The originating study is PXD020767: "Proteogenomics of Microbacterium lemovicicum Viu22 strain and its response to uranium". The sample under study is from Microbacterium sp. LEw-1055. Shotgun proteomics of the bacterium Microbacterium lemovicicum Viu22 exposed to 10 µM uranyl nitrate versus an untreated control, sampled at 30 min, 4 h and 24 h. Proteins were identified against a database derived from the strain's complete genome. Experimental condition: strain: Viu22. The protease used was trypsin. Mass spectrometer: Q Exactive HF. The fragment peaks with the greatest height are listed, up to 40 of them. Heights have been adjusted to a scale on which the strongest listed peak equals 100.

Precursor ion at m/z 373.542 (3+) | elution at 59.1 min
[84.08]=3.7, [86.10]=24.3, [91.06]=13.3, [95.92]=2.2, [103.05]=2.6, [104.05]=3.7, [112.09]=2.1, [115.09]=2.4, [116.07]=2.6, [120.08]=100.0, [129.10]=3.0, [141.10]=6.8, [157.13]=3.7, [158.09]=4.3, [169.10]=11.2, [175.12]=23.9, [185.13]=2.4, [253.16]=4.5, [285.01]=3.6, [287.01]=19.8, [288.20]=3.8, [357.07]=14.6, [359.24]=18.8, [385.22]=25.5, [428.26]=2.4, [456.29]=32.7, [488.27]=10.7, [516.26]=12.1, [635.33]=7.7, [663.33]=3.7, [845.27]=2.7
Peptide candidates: {"LRDMFPAIR": 0.99}
Formula: C50H83N15O12S
Calculated mass: 1117.6066 Da
Share of listed intensity explained: 81%
Bonds covered: 6 of 8
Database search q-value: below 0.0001
Residues whose order the peaks leave open: L1-D3
Annotated peaks: 175.12 -> y1, 288.20 -> y2, 359.24 -> y3, 456.29 -> y4, 385.22 -> b3, 516.26 -> b4, 663.33 -> b5, 158.09 -> y1-NH3, 253.16 -> b2-NH3, 488.27 -> a4, 635.33 -> a5, 141.10 -> int. PA-CO, 157.13 -> int. AI-CO, 169.10 -> int. PA, 185.13 -> int. AI, 86.10 -> imm. L/I, 104.05 -> imm. M, 112.09 -> imm. R-NH3, 120.08 -> imm. F